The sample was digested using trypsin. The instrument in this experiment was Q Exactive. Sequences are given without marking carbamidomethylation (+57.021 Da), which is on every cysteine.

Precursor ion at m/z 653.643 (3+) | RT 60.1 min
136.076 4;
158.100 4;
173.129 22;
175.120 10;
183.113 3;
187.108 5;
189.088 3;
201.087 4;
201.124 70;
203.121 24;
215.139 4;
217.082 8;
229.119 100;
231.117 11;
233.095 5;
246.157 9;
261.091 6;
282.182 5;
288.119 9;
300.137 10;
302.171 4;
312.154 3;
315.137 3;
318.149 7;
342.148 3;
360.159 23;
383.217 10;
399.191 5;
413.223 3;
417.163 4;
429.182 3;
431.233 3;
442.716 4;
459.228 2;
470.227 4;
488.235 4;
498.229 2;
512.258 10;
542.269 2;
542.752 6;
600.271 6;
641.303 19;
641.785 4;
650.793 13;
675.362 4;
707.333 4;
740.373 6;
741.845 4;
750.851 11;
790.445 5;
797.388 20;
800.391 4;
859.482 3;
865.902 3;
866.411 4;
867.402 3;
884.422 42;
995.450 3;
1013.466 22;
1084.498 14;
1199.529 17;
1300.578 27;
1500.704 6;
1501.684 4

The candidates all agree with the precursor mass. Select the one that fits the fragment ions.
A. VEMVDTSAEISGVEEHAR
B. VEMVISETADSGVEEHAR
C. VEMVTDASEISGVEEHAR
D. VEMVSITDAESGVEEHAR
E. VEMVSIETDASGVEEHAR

(D)
Matching the b and y ions to the spectrum gives 17 for A, 19 for B, 17 for C, 24 for D and 20 for E.

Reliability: confident, 99%
Annotated peaks:
* 175.120 = y1
* 187.108 = internal VS
* 189.088 = internal TD-CO
* 201.087 = internal AE
* 201.124 = a2
* 203.121 = internal MV-CO
* 215.139 = internal IT
* 217.082 = internal TD
* 229.119 = b2
* 231.117 = internal MV
* 233.095 = internal EM-CO
* 246.157 = y2
* 261.091 = internal EM
* 288.119 = internal TDA
* 300.137 = internal MVS-H2O
* 302.171 = internal SIT
* 312.154 = y5-H2O(2+)
* 318.149 = internal MVS
* 342.148 = b3-H2O
* 360.159 = b3
* 383.217 = y3
* 417.163 = internal TDAE
* 431.233 = a4
* 442.716 = y8(2+)
* 459.228 = b4
* 498.229 = y9-H2O(2+)
* 512.258 = y4
* 542.752 = y10(2+)
* 600.271 = y11(2+)
* 641.303 = y5
* 641.785 = y12-H2O(2+)
* 650.793 = y12(2+)
* 707.333 = y13(2+)
* 740.373 = y6
* 741.845 = y14-H2O(2+)
* 750.851 = y14(2+)
* 797.388 = y7
* 800.391 = y15(2+)
* 865.902 = y16(2+)
* 866.411 = y8-H2O
* 867.402 = y8-NH3
* 884.422 = y8
* 995.450 = y9-H2O
* 1013.466 = y9
* 1084.498 = y10
* 1199.529 = y11
* 1300.578 = y12
* 1500.704 = y14